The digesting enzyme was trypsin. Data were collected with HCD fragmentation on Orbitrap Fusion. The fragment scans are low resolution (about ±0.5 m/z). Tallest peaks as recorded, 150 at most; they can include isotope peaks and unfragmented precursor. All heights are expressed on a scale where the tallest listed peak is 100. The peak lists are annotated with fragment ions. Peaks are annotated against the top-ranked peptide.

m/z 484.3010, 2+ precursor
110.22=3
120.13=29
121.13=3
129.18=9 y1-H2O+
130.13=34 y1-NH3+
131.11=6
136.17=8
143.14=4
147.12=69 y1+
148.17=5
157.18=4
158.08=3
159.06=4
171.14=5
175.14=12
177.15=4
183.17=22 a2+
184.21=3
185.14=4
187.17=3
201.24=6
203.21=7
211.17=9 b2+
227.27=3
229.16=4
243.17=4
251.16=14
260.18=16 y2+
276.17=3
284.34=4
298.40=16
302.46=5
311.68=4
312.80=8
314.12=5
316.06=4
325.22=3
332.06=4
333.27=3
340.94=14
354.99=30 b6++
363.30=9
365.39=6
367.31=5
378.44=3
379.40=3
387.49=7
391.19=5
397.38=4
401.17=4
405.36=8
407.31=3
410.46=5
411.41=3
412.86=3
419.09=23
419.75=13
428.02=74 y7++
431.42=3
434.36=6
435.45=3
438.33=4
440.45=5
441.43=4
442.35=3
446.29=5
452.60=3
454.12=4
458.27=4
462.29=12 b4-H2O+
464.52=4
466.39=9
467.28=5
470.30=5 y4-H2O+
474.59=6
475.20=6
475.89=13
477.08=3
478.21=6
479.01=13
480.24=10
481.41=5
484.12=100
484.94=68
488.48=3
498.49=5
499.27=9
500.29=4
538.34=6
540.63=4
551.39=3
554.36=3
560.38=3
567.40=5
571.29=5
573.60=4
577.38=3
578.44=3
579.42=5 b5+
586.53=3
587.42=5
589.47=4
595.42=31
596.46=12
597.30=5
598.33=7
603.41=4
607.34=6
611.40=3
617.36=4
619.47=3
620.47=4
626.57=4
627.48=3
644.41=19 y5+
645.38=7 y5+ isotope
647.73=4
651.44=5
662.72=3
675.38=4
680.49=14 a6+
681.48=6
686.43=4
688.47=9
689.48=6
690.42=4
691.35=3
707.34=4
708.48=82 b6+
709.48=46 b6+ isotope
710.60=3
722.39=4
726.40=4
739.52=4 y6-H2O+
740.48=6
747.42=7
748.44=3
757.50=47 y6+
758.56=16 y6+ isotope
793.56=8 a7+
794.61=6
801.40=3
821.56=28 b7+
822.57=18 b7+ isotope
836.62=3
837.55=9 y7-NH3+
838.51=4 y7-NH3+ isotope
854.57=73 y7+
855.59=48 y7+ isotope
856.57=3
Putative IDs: {"LPIRVELQ": "99%"}
Precursor error: +1.3 ppm
Share of listed intensity explained: 45%
Observed mass: 966.587 Da